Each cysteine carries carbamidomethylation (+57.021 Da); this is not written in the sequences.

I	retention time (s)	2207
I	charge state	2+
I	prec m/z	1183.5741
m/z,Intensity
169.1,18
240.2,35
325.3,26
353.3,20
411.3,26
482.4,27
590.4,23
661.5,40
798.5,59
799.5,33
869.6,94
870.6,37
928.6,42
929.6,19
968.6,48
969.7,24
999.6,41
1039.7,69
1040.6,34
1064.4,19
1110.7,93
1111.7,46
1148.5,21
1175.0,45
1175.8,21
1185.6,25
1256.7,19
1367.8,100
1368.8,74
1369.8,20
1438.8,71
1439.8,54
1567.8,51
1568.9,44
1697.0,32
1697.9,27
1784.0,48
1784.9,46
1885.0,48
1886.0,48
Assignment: APAIETSEEAWAAAVAHANSVDR
ID confidence: firm, 99%
PTMs: none
Molecular formula: C101H156N30O36
Explained intensity: 91%
Annotation: 169.1 (b2), 240.2 (b3), 325.3 (a4), 353.3 (b4), 482.4 (b5), 590.4 (y5), 661.5 (y6), 798.5 (y7), 869.6 (y8), 870.6 (y8 M+1), 928.6 (b9), 929.6 (b9 M+1), 968.6 (y9), 969.7 (y9 M+1), 999.6 (b10), 1039.7 (y10), 1040.6 (y10 M+1), 1064.4 (y20++), 1110.7 (y11), 1111.7 (y11 M+1), 1148.5 (y22++), 1175.0 (precursor-H2O++), 1185.6 (b11), 1256.7 (b12), 1367.8 (y13), 1368.8 (y13 M+1), 1438.8 (y14), 1439.8 (y14 M+1), 1567.8 (y15), 1697.0 (y16), 1697.9 (y16 M+1), 1784.0 (y17), 1784.9 (y17 M+1), 1885.0 (y18), 1886.0 (y18 M+1)

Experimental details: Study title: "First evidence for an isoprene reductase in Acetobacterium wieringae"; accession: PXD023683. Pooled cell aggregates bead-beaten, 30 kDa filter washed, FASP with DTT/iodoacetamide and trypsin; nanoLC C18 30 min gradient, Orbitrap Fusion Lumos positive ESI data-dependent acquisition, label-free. Experimental condition: organism: enrichment culture (Acetobacterium wieringae and Comamonas sp.); material: cells; medium: H2/bicarbonate minimal medium; treatment: isoprene; time: 10 days. For digestion, trypsin was used. Fragmentation: HCD; instrument: Orbitrap Fusion Lumos. Fragment masses are of low resolution, good to about 0.5 m/z.